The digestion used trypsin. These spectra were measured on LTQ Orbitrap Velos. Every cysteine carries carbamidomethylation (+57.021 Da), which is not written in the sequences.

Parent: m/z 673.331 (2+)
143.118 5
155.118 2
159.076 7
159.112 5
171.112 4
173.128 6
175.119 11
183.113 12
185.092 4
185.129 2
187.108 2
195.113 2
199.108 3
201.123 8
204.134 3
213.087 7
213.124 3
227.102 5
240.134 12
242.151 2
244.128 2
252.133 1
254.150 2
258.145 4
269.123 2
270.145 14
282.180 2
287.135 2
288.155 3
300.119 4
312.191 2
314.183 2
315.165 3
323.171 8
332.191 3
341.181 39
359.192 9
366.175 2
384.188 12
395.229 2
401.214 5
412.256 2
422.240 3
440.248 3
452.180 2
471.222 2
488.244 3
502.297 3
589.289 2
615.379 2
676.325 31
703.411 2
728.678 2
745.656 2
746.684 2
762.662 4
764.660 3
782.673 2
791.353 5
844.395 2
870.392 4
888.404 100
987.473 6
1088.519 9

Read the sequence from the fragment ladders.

From precursor m/z 673.331 and charge 2+, the neutral mass comes to 1344.647 Da.

We read the y series from the C-terminus, starting from water plus a proton (19.018):
y1 175.119: +156.101 = R
y3 401.214: +226.095 = a gap consistent with E + P
y4 488.244: +87.030 = S
y5 589.289: +101.045 = T
y6 676.325: +87.036 = S
y7 791.353: +115.028 = D
y8 888.404: +97.051 = P
y9 987.473: +99.069 = V
y10 1088.519: +101.046 = T
The whole peptide (MH+) lies 257.14 above the last y ion, matching a gap consistent with A + W, or E + K, or R + T

Reading the b ions from the N-terminus, with a proton (1.007) as the start:
b2 159.076: +158.069 = a gap consistent with A + S, or G + T
b3 258.145: +99.069 = V
b4 359.192: +101.047 = T

Sequence with mass gaps: [158.069 Da]VTVPDSTS[226.095 Da]R.

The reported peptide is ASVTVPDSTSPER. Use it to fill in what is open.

Gap 158.069 -> AS (158.069)
Gap 226.095 -> PE (226.095)
The whole peptide comes to 1344.652 Da, against 1344.647 measured.

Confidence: 99%
Peak labels:
159.076,b2
159.112,internal-SV-CO
173.128,internal-VT-CO
175.119,y1
183.113,internal-VT-H2O
185.092,internal-SP
187.108,internal-SV
199.108,internal-PE-CO
201.123,internal-VT
213.087,internal-PD
227.102,internal-PE
240.134,b3-H2O
258.145,b3
270.145,internal-SVT-H2O
287.135,y2-NH3
288.155,internal-SVT
300.119,internal-PDS
341.181,b4-H2O
359.192,b4
384.188,y3-NH3
401.214,y3
440.248,b5-H2O
471.222,y4-NH3
488.244,y4
589.289,y5
676.325,y6
791.353,y7
870.392,y8-H2O
888.404,y8
987.473,y9
1088.519,y10